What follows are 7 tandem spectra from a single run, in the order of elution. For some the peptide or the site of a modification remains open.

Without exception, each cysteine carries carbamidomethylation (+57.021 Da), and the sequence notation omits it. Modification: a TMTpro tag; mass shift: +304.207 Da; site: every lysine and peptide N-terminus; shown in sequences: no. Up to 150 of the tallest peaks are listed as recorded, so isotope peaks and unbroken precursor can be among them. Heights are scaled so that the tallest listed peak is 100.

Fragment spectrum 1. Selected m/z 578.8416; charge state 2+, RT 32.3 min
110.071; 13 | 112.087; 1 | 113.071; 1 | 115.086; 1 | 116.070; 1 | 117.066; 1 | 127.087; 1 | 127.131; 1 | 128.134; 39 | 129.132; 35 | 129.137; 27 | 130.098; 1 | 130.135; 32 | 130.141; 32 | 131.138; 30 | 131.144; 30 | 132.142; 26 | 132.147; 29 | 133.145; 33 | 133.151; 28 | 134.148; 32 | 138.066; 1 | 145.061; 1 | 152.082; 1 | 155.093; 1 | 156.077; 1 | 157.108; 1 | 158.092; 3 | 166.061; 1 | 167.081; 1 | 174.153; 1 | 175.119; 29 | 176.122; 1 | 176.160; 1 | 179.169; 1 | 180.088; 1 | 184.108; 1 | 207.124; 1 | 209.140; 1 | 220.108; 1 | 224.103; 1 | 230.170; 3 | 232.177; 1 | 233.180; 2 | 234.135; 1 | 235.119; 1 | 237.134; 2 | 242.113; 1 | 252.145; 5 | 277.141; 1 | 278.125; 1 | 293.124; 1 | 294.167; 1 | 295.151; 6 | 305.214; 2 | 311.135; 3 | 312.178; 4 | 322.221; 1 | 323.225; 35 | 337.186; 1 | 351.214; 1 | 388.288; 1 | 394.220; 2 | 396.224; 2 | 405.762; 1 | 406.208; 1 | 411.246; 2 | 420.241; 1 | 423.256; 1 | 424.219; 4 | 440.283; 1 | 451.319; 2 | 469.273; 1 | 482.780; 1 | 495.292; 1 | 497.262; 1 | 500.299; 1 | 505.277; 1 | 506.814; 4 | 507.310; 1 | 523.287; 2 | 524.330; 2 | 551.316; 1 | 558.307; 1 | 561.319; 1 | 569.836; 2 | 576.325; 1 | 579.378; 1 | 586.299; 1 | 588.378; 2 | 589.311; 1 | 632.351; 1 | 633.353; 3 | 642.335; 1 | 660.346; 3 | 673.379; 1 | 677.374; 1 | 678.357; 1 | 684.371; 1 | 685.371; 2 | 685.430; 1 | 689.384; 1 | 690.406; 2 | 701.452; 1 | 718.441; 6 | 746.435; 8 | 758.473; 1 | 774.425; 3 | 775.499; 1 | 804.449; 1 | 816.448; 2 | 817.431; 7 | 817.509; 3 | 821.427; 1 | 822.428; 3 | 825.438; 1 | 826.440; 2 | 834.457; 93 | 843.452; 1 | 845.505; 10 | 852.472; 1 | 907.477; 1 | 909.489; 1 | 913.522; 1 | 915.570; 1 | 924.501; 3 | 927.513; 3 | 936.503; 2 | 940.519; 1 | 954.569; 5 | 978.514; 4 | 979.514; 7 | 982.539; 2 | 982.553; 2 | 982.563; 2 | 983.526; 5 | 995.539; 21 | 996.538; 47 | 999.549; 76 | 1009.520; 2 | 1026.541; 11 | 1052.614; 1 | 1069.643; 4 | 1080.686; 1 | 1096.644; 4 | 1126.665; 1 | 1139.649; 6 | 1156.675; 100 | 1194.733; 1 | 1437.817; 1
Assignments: none
First choice: unidentified
Neutral mass: 1155.669 Da

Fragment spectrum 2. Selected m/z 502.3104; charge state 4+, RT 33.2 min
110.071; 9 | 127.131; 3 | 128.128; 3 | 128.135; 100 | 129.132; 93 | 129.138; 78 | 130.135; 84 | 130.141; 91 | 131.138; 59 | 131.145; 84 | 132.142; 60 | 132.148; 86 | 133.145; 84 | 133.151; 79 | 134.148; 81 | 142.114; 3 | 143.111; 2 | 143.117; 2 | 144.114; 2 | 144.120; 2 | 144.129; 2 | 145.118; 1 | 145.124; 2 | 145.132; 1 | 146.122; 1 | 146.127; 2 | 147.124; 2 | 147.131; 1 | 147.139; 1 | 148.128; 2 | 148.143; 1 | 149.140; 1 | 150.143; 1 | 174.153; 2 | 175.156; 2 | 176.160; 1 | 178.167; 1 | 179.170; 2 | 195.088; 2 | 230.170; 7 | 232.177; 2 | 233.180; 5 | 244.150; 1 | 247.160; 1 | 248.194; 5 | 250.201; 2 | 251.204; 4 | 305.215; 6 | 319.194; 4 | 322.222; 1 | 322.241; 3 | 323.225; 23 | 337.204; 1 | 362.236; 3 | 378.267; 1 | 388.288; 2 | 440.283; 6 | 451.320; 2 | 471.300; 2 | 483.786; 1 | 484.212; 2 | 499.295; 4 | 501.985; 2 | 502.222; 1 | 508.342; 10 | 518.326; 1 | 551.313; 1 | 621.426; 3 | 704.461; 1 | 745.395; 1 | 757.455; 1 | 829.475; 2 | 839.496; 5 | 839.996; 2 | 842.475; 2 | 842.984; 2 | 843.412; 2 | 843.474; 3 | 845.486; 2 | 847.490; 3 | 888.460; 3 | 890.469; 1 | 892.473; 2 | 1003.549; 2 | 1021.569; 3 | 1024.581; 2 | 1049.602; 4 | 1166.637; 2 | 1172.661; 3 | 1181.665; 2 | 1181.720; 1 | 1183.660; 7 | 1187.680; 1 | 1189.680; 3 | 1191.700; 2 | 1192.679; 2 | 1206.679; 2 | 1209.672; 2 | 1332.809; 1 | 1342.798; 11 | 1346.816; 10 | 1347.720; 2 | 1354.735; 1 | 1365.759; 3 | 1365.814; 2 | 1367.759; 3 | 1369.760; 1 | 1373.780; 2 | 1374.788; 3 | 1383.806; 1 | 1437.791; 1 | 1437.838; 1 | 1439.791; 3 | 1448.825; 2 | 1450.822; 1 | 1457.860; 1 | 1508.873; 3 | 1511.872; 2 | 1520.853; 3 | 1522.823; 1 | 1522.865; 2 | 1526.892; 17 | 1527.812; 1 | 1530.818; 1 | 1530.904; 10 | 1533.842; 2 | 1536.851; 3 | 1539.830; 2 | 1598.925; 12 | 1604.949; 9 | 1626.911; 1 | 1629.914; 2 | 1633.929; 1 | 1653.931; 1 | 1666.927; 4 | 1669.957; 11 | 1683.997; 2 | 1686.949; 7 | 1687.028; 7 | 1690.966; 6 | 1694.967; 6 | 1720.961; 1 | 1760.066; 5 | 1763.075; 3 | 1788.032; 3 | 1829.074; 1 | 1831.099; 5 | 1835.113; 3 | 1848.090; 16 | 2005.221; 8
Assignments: none
First choice: unidentified
Neutral mass: 2005.212 Da

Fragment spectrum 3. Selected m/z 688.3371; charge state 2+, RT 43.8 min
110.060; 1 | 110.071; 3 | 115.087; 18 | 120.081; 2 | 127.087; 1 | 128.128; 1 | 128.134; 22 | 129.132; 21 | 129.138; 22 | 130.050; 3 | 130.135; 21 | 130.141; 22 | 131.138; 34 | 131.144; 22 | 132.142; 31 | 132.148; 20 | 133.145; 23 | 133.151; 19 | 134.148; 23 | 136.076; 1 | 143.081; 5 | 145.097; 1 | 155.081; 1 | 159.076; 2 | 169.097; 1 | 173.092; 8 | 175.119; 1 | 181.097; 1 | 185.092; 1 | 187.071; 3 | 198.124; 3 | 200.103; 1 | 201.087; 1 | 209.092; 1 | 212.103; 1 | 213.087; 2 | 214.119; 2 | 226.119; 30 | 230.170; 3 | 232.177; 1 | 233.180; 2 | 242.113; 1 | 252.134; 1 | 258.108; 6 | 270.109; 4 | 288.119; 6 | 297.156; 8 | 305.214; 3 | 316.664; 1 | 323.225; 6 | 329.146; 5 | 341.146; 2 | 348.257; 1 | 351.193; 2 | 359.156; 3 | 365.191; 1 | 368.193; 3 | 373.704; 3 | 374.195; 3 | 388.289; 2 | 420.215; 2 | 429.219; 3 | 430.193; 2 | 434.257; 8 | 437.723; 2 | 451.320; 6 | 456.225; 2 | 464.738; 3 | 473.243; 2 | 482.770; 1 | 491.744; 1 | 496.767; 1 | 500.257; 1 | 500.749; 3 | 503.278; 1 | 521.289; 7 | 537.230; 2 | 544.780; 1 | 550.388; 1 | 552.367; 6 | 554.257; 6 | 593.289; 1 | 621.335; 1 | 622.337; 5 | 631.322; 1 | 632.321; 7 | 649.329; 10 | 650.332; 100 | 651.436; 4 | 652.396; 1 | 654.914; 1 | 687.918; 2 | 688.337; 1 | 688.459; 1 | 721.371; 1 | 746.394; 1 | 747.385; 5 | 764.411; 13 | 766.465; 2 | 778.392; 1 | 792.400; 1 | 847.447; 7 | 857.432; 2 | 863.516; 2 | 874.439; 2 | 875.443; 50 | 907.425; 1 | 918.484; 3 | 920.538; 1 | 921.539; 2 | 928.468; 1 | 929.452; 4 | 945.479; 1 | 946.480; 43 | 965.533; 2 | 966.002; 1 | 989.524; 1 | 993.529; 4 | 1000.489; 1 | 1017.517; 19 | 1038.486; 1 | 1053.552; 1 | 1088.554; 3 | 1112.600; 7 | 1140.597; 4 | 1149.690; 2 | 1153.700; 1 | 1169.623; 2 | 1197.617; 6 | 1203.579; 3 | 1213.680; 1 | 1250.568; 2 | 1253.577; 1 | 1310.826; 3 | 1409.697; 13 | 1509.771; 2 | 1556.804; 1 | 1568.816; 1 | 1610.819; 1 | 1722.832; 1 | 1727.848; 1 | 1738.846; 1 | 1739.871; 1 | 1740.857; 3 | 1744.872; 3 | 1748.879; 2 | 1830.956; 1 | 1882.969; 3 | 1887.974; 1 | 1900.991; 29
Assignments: none
First choice: unidentified
Neutral mass: 1374.660 Da

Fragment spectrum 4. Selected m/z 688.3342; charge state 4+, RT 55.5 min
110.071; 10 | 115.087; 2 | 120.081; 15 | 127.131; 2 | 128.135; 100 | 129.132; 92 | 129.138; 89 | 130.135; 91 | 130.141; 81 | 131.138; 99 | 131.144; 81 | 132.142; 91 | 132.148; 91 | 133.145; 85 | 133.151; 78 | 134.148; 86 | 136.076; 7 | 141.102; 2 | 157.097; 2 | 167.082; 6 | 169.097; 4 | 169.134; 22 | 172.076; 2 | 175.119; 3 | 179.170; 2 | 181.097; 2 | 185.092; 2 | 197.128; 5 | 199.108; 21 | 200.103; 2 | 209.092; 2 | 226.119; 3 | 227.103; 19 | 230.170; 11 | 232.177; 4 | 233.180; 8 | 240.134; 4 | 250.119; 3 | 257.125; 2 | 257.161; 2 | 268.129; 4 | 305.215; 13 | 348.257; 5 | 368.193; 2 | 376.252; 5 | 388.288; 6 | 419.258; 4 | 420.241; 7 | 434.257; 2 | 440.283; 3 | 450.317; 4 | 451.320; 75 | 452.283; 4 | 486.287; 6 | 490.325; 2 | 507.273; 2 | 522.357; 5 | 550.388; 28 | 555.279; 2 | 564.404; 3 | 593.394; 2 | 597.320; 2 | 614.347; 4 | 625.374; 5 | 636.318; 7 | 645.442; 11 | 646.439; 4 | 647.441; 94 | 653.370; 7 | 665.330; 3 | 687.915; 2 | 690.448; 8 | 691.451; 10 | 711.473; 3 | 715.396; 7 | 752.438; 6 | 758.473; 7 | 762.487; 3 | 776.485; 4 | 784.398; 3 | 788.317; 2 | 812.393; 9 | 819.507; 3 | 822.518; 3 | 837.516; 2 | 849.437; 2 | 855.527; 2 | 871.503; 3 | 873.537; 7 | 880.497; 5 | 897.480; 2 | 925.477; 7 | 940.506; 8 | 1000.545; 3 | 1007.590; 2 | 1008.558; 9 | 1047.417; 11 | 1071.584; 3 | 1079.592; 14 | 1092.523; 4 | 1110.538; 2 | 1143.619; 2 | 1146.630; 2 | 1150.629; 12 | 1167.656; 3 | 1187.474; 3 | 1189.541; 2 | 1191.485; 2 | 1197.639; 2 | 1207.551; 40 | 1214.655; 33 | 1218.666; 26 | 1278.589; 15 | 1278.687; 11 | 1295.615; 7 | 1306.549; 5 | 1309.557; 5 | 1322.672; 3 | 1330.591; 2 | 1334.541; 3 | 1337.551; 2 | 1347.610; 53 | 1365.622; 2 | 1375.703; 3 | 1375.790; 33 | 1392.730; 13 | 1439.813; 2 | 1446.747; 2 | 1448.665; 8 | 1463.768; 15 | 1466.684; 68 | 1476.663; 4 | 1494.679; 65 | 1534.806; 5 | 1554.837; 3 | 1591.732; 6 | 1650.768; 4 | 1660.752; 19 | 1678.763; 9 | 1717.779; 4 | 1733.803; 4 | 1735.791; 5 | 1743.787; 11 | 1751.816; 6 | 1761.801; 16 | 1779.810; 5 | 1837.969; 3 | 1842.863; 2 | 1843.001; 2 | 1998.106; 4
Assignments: none
First choice: unknown
Neutral mass: 2749.308 Da

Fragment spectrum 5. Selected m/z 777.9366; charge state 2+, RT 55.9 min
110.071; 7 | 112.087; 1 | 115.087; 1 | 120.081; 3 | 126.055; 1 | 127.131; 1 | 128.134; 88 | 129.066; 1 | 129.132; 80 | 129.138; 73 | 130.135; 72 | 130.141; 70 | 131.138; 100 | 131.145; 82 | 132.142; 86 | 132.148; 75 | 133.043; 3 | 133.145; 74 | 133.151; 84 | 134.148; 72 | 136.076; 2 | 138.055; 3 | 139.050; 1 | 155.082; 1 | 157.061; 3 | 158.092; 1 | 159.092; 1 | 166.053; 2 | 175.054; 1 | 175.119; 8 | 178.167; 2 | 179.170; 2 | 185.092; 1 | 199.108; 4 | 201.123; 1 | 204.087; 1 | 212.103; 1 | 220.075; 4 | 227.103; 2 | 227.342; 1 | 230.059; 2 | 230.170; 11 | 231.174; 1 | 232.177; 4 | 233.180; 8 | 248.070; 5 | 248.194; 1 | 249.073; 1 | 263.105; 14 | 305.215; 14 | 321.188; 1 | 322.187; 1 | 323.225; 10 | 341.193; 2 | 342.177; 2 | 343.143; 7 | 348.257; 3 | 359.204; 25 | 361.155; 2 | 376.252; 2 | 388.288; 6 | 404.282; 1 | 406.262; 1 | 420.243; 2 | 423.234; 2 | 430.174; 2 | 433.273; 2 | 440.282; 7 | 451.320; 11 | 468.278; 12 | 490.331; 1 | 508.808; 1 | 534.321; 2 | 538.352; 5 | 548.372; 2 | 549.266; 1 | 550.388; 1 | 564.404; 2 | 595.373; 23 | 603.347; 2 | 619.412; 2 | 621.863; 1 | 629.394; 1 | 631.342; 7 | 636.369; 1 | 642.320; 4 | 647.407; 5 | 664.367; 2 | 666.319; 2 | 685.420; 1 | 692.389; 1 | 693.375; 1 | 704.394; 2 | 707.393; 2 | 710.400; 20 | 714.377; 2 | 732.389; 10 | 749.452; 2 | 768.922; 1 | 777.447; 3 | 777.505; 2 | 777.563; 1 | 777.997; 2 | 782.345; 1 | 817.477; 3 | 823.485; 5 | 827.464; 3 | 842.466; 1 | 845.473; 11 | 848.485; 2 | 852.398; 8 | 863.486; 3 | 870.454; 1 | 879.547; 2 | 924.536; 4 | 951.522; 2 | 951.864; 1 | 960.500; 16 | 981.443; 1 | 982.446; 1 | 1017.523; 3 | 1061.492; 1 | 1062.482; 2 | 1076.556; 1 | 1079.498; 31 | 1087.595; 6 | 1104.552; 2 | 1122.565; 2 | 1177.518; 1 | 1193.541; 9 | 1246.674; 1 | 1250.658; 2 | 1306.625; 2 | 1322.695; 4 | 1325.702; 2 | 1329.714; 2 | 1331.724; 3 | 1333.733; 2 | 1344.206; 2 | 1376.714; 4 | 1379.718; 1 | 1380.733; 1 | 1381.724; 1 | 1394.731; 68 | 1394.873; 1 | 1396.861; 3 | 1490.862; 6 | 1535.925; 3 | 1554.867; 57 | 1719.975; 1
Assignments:
* 451.320 = y1 +K
* 538.352 = y2 +S
* 685.420 = y3 +F
* 848.485 = y4 +Y
* 707.393 = b4
* 870.454 = b5 +Y
* 1017.523 = b6 +F
* 1104.552 = b7 +S
* 1076.556 = a7
* 1554.867 = parent
* 120.081 = immonium F
* 136.076 = immonium Y
* 305.215 = whole tag
* 127.131 = reporter ion
* 128.134 = reporter ion
* 129.132 = reporter ion
* 129.138 = reporter ion
* 130.135 = reporter ion
* 130.141 = reporter ion
* 131.138 = reporter ion
* 131.145 = reporter ion
* 132.142 = reporter ion
* 132.148 = reporter ion
* 133.145 = reporter ion
* 133.151 = reporter ion
* 134.148 = reporter ion
First choice: SVTDYFSK
Assignment confidence: very low, 30%
Neutral mass: 1553.859 Da

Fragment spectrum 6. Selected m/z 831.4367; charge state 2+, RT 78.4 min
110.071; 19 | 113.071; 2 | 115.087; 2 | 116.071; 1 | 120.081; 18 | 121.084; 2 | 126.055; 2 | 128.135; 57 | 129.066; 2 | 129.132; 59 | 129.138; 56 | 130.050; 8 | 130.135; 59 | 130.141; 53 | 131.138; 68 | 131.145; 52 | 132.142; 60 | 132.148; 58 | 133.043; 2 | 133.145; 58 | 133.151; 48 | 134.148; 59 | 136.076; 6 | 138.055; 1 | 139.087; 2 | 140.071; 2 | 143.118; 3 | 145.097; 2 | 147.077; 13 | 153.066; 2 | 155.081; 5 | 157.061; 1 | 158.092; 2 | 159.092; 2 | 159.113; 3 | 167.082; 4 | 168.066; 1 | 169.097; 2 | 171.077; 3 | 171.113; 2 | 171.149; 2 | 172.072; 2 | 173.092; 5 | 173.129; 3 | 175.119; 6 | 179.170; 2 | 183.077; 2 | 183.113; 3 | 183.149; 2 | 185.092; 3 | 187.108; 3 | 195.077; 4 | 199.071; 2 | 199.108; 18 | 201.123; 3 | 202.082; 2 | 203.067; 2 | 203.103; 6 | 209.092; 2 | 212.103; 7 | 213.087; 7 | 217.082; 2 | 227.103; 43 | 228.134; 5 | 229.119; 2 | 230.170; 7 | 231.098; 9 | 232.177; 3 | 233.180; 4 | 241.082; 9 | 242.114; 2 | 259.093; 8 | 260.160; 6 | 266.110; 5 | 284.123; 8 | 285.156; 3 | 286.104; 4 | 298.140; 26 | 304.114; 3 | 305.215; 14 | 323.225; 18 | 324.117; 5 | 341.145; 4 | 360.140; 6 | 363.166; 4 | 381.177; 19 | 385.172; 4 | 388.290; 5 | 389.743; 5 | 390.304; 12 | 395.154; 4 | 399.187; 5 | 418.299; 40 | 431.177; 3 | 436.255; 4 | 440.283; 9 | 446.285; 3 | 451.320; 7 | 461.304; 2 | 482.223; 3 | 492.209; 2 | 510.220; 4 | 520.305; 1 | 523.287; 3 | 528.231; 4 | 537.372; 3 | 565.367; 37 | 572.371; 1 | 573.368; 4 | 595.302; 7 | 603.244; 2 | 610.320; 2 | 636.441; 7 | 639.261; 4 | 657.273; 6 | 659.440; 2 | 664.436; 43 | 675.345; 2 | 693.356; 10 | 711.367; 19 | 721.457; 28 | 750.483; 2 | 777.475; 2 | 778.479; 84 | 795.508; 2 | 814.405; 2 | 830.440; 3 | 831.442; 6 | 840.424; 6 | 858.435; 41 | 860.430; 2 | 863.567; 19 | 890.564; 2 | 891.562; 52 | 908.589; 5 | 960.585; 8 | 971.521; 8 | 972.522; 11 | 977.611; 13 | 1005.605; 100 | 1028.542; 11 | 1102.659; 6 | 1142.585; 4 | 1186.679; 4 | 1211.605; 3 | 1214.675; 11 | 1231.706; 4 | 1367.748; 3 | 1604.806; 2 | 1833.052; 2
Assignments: none
First choice: no peptide assigned
Neutral mass: 1660.859 Da

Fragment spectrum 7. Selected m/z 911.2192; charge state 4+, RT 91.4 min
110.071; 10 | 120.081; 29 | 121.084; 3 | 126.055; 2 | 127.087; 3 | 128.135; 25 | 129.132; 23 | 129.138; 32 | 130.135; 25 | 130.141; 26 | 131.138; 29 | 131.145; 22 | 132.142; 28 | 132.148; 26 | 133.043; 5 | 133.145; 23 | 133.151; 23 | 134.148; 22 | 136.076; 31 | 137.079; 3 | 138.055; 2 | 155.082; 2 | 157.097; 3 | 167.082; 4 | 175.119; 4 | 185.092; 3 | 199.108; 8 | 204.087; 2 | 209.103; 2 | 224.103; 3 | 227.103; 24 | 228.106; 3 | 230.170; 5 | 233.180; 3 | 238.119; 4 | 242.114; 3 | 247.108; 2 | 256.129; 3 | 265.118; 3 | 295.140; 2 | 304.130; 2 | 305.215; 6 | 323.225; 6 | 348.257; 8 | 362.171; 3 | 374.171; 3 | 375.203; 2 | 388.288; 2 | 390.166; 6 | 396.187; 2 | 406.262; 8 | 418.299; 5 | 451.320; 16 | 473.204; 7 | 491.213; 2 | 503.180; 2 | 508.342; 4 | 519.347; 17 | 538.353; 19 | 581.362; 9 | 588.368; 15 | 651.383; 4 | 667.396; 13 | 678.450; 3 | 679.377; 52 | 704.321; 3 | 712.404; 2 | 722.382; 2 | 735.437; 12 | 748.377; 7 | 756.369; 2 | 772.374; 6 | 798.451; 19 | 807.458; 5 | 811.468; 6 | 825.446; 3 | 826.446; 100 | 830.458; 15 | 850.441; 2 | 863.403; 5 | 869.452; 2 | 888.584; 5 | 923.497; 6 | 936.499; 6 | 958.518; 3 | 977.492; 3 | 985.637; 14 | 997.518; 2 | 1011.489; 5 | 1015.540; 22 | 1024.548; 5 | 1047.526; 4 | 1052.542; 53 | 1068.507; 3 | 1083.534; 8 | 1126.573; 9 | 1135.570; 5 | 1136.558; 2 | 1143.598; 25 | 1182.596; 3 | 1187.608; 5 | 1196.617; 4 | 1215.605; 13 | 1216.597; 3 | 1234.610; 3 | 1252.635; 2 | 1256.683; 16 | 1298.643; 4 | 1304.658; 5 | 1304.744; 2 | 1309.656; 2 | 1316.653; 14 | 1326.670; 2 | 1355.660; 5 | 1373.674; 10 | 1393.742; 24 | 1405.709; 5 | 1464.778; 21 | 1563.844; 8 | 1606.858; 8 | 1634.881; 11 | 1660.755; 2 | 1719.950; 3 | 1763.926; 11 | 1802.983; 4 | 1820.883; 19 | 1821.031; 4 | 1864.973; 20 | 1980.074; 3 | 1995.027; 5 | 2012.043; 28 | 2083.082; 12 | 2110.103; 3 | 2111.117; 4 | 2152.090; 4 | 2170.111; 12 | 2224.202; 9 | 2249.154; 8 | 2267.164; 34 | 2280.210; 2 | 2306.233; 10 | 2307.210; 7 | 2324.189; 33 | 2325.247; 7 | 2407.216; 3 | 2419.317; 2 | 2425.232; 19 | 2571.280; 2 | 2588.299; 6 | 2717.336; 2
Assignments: none
First choice: unidentified
Neutral mass: 3640.848 Da
Seems to contain ions of: IYPEEM(+15.99)IQTGISAIDGMNSIAR (3+, m/z 910.46): y1 175.119, b2 581.362, y7 748.377, b4 807.458, y8 863.403, b5 936.499, y10 1047.526, b6 1083.534, b7 1196.617, y13 1304.658, y14 1405.709

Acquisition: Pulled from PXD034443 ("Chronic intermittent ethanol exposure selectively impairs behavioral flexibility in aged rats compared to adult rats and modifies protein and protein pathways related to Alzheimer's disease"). The biological source of the sample is Rattus norvegicus. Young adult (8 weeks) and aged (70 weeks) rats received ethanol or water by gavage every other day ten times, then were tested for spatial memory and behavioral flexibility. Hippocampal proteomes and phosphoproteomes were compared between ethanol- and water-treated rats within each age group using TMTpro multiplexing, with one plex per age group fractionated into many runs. Sample conditions: material: hippocampus; time: aged (70 weeks old at start); tmt mix: ethanol gavage and water gavage rats; fraction: 7. The proteins had been digested by trypsin. Source instrument: Q Exactive HF.